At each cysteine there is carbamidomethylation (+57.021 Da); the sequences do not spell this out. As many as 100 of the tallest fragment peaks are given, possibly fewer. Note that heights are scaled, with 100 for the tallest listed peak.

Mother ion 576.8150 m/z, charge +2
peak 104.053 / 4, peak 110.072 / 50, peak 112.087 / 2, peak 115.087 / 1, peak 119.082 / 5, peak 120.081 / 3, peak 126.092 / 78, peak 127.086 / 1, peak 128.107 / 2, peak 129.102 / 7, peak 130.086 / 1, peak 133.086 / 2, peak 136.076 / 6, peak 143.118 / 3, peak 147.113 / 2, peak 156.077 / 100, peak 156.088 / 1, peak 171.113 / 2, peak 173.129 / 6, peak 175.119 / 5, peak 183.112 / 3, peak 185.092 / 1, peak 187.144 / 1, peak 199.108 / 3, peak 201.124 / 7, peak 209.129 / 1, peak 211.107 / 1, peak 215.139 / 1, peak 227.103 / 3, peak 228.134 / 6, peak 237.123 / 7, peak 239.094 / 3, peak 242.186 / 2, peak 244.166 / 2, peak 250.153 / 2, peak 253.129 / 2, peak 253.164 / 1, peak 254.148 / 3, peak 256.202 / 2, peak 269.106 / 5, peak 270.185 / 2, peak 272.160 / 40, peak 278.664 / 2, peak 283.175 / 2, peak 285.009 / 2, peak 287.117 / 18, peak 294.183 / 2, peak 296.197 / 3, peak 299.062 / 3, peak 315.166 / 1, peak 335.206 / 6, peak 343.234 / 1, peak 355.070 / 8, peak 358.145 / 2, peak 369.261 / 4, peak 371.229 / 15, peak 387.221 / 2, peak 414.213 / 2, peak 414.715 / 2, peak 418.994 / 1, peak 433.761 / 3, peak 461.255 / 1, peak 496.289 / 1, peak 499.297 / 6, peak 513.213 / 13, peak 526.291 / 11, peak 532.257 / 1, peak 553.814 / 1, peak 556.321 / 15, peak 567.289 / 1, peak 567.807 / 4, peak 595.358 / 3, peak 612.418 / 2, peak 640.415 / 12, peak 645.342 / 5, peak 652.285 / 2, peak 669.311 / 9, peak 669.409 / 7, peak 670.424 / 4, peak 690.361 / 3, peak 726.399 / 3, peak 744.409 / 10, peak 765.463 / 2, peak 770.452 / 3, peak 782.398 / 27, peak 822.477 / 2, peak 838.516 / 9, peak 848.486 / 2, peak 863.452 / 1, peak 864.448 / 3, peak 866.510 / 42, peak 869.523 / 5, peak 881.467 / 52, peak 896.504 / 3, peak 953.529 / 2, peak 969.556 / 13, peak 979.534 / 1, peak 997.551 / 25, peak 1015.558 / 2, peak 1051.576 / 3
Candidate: TK[+42.0106]VLRPEMH (confident, 99%)
PTMs: acetylation on K2
Formula: C50H85N15O14S
Mass error: +2.9 ppm
Intensity explained: 74%
Bond coverage: 7 of 8
Source protein: Small ribosomal subunit protein bS6 (rpsF, Q9X8U2)
Protein positions: 88-96
Taxon: Streptomyces coelicolor
Precursor neutral mass: 1151.615 Da
Residues whose order the peaks leave open: P6-E7
Annotated peaks:
- 104.05: imm M
- 110.07: imm H
- 112.09: imm R-NH3
- 126.09: imm K(ac)-NH3
- 143.12: imm K(ac)
- 156.08: y1
- 199.11: int(PE-CO)
- 227.10: int(PE)
- 244.17: a2
- 254.15: b2-H2O
- 269.11: y2-H2O
- 272.16: b2
- 287.12: y2
- 343.23: a3
- 358.15: int(PEM)
- 369.26: int(VLR)
- 371.23: b3
- 433.76: b7 2+
- 496.29: int(LRPE)
- 513.21: y4
- 526.29: y8 2+
- 567.81: precursor-H2O 2+
- 612.42: a5
- 640.42: b5
- 652.29: y5-NH3
- 669.31: y5
- 782.40: y6
- 838.52: a7
- 863.45: y7-H2O
- 864.45: y7-NH3
- 866.51: b7
- 881.47: y7
- 969.56: a8
- 979.53: b8-H2O
- 997.55: b8
- 1051.58: y8

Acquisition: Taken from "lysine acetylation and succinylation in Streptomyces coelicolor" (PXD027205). Sample species: Streptomyces coelicolor. The study maps lysine acetylation and succinylation in Streptomyces coelicolor and tests how deleting the sirtuin-type deacylases CobB1 and CobB2 changes them. Wild type was profiled for the acetylome, and wild type, ∆SccobB1 and ∆SccobB2 were quantified in three biological replicates after antibody enrichment of acetylated or succinylated peptides. The sample: strain: M145; material: mycelium cells; medium: TSB with 50 mM glucose; time: log phase, 2 days. The protease used was trypsin. The mass spectrometer used was Q Exactive HF-X, with HCD as the fragmentation method.